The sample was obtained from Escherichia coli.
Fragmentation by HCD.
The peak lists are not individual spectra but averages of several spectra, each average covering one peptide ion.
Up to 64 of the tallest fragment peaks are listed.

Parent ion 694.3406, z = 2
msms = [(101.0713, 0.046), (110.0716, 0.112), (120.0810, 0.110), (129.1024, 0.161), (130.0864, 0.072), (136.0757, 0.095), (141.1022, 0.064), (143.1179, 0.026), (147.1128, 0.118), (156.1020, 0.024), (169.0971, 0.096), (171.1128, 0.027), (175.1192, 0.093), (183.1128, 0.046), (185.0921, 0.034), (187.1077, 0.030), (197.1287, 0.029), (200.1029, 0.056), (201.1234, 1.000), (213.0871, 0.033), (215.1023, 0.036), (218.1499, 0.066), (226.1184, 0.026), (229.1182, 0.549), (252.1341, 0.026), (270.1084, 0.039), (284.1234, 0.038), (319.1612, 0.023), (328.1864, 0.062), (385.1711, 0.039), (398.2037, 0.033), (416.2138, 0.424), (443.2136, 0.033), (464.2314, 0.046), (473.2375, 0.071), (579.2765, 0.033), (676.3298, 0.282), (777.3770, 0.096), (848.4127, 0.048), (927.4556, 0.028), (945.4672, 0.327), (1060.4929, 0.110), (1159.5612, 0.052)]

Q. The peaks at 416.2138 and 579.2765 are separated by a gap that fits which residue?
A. Gap of 163.0627 observed, consistent with residue mass 163.0633 for tyrosine (Y).

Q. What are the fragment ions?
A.
147.1128 y1
319.1612 y3
416.2138 y4
579.2765 y5
676.3298 y6
777.3770 y7
848.4127 y8
945.4672 y9
473.2375 y9^2
1060.4929 y10
1159.5612 y11
229.1182 b2
328.1864 b3
443.2136 b4
129.1024 y1-H2O
130.0864 y1-NH3
398.2037 y4-H2O
927.4556 y9-H2O
464.2314 y9-H2O^2
201.1234 a2
141.1022 PA-CO internal
169.0971 PA internal
185.0921 DP-CO internal
187.1077 VD-CO internal
213.0871 DP internal
215.1023 VD internal
270.1084 PGD internal
284.1234 DPA internal
385.1711 DPAT internal
136.0757 imm(Y)

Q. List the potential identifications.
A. DIVDPATPYPGDK (confident, 99%)

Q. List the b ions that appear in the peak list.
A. b2, b3 and b4.

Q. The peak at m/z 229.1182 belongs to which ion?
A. It is b2 at m/z 229.1182: the first 2 residues (DI), charge 1+.

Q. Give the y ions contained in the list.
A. y1, y3, y4, y5, y6, y7, y8, y9, y10 and y11.

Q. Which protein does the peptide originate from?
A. Transcription antitermination protein RfaH (rfaH, P0AFW0), residues 103 to 115.